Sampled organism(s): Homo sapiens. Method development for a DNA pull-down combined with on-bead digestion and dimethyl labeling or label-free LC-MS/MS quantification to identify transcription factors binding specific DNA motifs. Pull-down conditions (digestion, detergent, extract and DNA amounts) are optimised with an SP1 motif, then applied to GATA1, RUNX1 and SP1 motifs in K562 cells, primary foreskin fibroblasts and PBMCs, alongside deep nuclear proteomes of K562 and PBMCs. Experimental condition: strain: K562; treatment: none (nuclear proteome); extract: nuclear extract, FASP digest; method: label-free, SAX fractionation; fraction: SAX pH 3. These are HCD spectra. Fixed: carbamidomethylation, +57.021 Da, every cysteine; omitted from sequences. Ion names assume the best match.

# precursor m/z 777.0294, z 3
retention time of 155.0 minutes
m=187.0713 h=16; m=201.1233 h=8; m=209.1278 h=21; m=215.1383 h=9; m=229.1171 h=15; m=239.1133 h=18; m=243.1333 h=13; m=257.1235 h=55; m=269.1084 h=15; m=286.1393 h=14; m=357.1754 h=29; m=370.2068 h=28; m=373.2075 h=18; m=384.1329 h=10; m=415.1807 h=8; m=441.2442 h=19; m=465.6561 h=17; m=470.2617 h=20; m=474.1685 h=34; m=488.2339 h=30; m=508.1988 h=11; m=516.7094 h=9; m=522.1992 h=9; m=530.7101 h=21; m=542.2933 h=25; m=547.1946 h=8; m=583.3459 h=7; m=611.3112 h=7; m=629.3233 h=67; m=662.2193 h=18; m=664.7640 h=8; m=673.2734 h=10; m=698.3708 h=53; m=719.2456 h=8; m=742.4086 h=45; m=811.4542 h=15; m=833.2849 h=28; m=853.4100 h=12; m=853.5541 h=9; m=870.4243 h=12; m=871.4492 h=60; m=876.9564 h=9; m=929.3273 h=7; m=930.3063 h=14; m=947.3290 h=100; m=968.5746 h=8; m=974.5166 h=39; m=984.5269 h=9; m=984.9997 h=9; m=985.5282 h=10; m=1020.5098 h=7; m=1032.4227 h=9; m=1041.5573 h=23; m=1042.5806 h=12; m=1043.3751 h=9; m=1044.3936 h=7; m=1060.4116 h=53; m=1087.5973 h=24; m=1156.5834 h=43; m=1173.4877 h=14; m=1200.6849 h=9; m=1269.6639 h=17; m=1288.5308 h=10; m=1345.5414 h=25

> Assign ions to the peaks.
[(257.1235, "y2 +TH"), (370.2068, "y3 +I"), (441.2442, "y4 +A"), (542.2933, "y5 +T"), (629.3233, "y6 +S"), (742.4086, "y7 +L"), (871.4492, "y8 +E"), (984.5269, "y9 +L"), (1041.5573, "y10 +G"), (1156.5834, "y11 +D"), (1269.6639, "y12 +L"), (269.1084, "b2 +MH"), (384.1329, "b3 +D"), (547.1946, "b4 +Y"), (662.2193, "b5 +D"), (719.2456, "b6 +G"), (833.2849, "b7 +N"), (947.3290, "b8 +N"), (474.1685, "b8++"), (1060.4116, "b9 +L"), (530.7101, "b9++"), (1173.4877, "b10 +L"), (1288.5308, "b11 +D"), (1345.5414, "b12 +G"), (673.2734, "b12++"), (239.1133, "y2-H2O"), (611.3112, "y6-H2O"), (929.3273, "b8-H2O"), (930.3063, "b8-NH3"), (465.6561, "b8-NH3++"), (1043.3751, "b9-NH3"), (522.1992, "b9-NH3++"), (664.7640, "b12-NH3++"), (1032.4227, "a9"), (201.1233, "int. LS"), (215.1383, "int. IT"), (229.1171, "int. LD"), (243.1333, "int. LE"), (286.1393, "int. LDG"), (373.2075, "int. LSTA"), (415.1807, "int. DGLE"), (985.5282, "y9 13C")]

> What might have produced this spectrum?
MHDYDGNNLLDGLELSTAITH
Confidence: secure, 99%

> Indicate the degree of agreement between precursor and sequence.
Compared with the calculated m/z (777.0304), the error amounts to -1.2 ppm.

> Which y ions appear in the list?
y2, y3, y4, y5, y6, y7, y8, y9, y10, y11 and y12.

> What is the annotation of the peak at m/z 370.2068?
m/z 370.2068 is y3: the last 3 residues (ITH), charge 1+.